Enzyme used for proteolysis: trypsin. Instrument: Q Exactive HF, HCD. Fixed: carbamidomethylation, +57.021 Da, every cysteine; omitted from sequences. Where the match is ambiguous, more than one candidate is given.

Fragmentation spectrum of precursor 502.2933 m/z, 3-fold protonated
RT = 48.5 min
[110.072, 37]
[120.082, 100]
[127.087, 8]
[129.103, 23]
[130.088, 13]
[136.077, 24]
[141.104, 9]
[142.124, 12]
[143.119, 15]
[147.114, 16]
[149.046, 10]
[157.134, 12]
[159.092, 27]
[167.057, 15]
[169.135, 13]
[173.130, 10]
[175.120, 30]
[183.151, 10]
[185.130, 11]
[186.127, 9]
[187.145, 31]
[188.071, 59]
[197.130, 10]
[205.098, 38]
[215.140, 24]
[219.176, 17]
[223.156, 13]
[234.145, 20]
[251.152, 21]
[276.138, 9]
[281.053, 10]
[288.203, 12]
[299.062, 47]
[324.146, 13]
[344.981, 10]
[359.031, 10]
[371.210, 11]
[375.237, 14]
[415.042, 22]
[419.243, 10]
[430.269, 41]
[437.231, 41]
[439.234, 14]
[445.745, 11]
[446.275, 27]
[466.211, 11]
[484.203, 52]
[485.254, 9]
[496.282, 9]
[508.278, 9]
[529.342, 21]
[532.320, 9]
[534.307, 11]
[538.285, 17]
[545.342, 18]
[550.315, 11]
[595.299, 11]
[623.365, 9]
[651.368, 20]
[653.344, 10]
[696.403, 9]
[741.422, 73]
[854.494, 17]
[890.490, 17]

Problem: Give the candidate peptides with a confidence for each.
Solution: ITLWHIPDVPVSK (99%)

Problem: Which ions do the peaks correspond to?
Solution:
y(7) 741.422
y(4) 430.269
LWH internal 437.231
immonium H 110.072
a(2) 187.145
immonium W 159.092
b(2) 215.140
y(1)-H2O 129.103
y(5) 529.342
y(2) 234.145
b(5) 651.368
y(8) 854.494
y(1) 147.114
y(1)-NH3 130.088
y(7)++ 371.210
LWHI internal 550.315
b(2)-H2O 197.130
y(8)-NH3++ 419.243
PDVPV internal 508.278
y(9)++ 496.282
a(5) 623.365

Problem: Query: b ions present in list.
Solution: b2 and b5.

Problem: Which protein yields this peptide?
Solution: WD repeat-containing protein 72 (WDR72, Q3MJ13), residues 349 to 361.

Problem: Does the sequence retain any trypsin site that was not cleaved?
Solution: None present.